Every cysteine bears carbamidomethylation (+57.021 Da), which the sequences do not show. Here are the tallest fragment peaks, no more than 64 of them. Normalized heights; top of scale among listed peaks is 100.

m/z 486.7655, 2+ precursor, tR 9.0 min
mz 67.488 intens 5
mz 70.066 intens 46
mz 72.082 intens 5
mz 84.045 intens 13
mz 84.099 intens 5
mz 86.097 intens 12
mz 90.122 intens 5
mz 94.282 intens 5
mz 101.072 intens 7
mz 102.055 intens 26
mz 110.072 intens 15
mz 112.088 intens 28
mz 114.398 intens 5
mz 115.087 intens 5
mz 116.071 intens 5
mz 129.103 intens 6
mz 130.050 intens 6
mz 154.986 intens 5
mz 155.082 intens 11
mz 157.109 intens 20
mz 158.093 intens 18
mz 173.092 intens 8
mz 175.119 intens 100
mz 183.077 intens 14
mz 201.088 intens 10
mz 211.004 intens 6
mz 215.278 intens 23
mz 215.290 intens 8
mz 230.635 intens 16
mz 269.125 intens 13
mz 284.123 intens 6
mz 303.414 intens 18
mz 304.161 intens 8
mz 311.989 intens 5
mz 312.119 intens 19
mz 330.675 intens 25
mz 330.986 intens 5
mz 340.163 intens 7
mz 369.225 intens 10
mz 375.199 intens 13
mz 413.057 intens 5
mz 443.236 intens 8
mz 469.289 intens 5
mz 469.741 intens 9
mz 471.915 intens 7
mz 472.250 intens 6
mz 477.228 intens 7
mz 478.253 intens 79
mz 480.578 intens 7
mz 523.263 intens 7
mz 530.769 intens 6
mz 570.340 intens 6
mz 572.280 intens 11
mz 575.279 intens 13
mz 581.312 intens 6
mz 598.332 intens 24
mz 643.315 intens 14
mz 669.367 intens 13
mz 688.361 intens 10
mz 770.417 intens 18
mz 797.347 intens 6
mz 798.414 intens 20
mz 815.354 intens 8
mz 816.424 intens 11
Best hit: RQLAEAER, near certain, 99%
Elemental formula: C39H69N15O14; Theoretical neutral mass: 971.5148 Da; Share of listed intensity explained: 51%; Cleavages seen: 7 of 7; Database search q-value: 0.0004; Taxon: Candidatus Nitrospira; Measured neutral mass: 971.516 Da
Fragment assignments:
mz 67.488 intens 5 [?]
mz 70.066 intens 46 [?]
mz 72.082 intens 5 [?]
mz 84.045 intens 13 [E-H2O immonium]
mz 84.099 intens 5 [?]
mz 86.097 intens 12 [L/I immonium]
mz 90.122 intens 5 [?]
mz 94.282 intens 5 [?]
mz 101.072 intens 7 [Q immonium]
mz 102.055 intens 26 [E immonium]
mz 110.072 intens 15 [?]
mz 112.088 intens 28 [R-NH3 immonium]
mz 114.398 intens 5 [?]
mz 115.087 intens 5 [?]
mz 116.071 intens 5 [?]
mz 129.103 intens 6 [?]
mz 130.050 intens 6 [?]
mz 154.986 intens 5 [?]
mz 155.082 intens 11 [?]
mz 157.109 intens 20 [y1-H2O]
mz 158.093 intens 18 [y1-NH3]
mz 173.092 intens 8 [?]
mz 175.119 intens 100 [y1]
mz 183.077 intens 14 [?]
mz 201.088 intens 10 [?]
mz 211.004 intens 6 [?]
mz 215.278 intens 23 [?]
mz 215.290 intens 8 [?]
mz 230.635 intens 16 [?]
mz 269.125 intens 13 [?]
mz 284.123 intens 6 [?]
mz 303.414 intens 18 [?]
mz 304.161 intens 8 [y2]
mz 311.989 intens 5 [?]
mz 312.119 intens 19 [?]
mz 330.675 intens 25 [?]
mz 330.986 intens 5 [?]
mz 340.163 intens 7 [?]
mz 369.225 intens 10 [?]
mz 375.199 intens 13 [y3]
mz 413.057 intens 5 [?]
mz 443.236 intens 8 [?]
mz 469.289 intens 5 [b4]
mz 469.741 intens 9 [?]
mz 471.915 intens 7 [?]
mz 472.250 intens 6 [?]
mz 477.228 intens 7 [?]
mz 478.253 intens 79 [prec-NH3++]
mz 480.578 intens 7 [?]
mz 523.263 intens 7 [?]
mz 530.769 intens 6 [?]
mz 570.340 intens 6 [a5]
mz 572.280 intens 11 [?]
mz 575.279 intens 13 [y5]
mz 581.312 intens 6 [?]
mz 598.332 intens 24 [b5]
mz 643.315 intens 14 [?]
mz 669.367 intens 13 [b6]
mz 688.361 intens 10 [y6]
mz 770.417 intens 18 [a7]
mz 797.347 intens 6 [?]
mz 798.414 intens 20 [b7]
mz 815.354 intens 8 [?]
mz 816.424 intens 11 [y7]

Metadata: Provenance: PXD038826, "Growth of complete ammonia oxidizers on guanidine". Sample organism: Candidatus Nitrospira inopinata. Digestion of the proteins employed trypsin. Instrument and fragmentation method: Q Exactive HF, HCD.